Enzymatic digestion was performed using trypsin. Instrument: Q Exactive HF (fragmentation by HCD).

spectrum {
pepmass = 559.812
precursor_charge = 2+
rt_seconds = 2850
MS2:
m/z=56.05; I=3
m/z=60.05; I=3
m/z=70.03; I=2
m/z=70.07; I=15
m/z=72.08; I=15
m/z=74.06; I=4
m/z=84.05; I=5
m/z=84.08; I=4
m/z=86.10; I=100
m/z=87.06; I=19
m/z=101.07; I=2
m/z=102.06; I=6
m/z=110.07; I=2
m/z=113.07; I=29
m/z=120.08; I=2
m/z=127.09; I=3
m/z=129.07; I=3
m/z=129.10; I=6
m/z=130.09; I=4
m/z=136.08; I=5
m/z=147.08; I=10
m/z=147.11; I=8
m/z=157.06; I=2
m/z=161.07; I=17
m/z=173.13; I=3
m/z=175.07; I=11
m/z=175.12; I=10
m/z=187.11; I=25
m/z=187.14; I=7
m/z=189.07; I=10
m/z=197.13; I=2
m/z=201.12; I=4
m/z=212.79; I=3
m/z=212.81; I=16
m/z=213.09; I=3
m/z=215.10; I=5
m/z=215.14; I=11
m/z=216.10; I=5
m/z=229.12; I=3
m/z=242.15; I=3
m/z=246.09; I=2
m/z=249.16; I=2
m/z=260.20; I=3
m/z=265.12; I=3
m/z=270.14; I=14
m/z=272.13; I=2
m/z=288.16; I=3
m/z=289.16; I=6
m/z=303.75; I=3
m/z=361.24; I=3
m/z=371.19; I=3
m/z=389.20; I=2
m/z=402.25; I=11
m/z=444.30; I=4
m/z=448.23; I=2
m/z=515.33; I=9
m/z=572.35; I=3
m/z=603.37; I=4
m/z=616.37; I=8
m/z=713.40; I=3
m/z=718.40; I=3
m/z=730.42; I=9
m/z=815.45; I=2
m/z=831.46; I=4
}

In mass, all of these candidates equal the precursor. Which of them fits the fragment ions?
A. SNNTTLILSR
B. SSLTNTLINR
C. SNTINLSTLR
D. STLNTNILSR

The answer is SSLTNTLINR, option B. In terms of matched b and y ions, the counts are 2 for A, 10 for B, 1 for C and 1 for D.

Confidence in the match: high, 99%
Explained peaks: {"60.05": "a1", "74.06": "imm(T)", "86.10": "imm(L/I)", "87.06": "imm(N)", "147.08": "a2", "157.06": "b2-H2O", "173.13": "int SL-CO", "175.07": "b2", "175.12": "y1", "187.14": "int LT-CO", "197.13": "int LT-H2O", "201.12": "int SL", "215.14": "int LT", "216.10": "int TN", "270.14": "b3-H2O", "272.13": "y2-NH3", "288.16": "b3", "289.16": "y2", "371.19": "b4-H2O", "389.20": "b4", "402.25": "y3", "515.33": "y4", "616.37": "y5", "713.40": "y6-NH3", "730.42": "y6", "831.46": "y7"}